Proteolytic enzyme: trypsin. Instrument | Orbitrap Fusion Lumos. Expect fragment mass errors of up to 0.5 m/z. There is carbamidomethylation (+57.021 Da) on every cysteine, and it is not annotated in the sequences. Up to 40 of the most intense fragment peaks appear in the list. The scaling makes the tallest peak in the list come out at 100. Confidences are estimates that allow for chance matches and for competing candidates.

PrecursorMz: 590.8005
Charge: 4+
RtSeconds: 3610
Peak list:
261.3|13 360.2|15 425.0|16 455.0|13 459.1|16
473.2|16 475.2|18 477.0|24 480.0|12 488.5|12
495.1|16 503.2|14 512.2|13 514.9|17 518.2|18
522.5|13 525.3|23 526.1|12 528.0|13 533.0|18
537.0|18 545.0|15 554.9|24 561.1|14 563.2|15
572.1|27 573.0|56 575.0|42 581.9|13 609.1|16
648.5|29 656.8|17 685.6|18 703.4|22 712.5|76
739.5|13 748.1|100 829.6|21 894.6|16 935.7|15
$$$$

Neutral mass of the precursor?
The neutral mass is 2359.173 Da, from (m/z − 1.00728) × 4.

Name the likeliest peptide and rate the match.
CRAPEVAQHVFQAYETIVKN
Certainty: 0.99

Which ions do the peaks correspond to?
| m/z | ion |
|---|---|
| 748.1 | b13(2+) |
| 712.5 | b12(2+) |
| 575.0 | b10(2+) |
| 648.5 | b11(2+) |
| 525.3 | b9(2+) |
| 703.4 | y6 |
| 829.6 | b14(2+) |
| 656.8 | y11(2+) |
| 473.2 | y4 |
| 360.2 | y3 |
| 261.3 | y2 |

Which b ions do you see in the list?
b9, b10, b11, b12, b13 and b14.

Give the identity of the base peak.
The identity of the m/z 748.1 peak is b13(2+): the first 13 residues (CRAPEVAQHVFQA), charge 2+.